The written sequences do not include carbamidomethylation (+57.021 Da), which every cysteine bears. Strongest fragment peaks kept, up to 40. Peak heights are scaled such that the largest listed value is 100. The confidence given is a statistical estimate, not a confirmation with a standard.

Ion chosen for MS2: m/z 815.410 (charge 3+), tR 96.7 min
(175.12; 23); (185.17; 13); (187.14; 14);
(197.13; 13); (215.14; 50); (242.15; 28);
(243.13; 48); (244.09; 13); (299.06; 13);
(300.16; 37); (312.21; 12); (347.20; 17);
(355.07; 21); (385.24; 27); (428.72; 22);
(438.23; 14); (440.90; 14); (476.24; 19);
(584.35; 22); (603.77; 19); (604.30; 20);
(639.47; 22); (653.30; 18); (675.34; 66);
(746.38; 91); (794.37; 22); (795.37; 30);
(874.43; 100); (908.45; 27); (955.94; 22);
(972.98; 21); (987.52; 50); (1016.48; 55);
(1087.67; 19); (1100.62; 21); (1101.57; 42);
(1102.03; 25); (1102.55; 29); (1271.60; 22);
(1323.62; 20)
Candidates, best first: {"LEGLSENTDYTVLLQAAQEATR with a sodium ion in place of a proton (+21.982 Da); the site is not settled": 0.90}
Protein match: Tenascin-R (Tnr, Q8BYI9) | Protein's organism: Mus musculus | Neutral mass: 2443.208 Da
Assignments:
* 175.12 = y1+
* 215.14 = a2+
* 242.15 = int(LQ)
* 243.13 = b2+
* 244.09 = int(EN)
* 300.16 = b3+
* 347.20 = y3+
* 428.72 = y8-H2O++
* 476.24 = y4+
* 604.30 = y5+
* 675.34 = y6+
* 746.38 = y7+
* 874.43 = y8+
* 908.45 = y16++
* 972.98 = y17++
* 987.52 = y9+
* 1016.48 = y18++
* 1100.62 = y10+

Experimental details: The sample was prepared from Mus musculus. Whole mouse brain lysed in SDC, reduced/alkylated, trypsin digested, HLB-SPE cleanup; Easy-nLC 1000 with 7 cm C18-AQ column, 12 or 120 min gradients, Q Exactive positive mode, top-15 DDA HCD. Sample details: material: brain tryptic digest; dose: 100 ng peptide injected. Digest: trypsin. The measurements used Q Exactive as the mass spectrometer and HCD for fragmentation.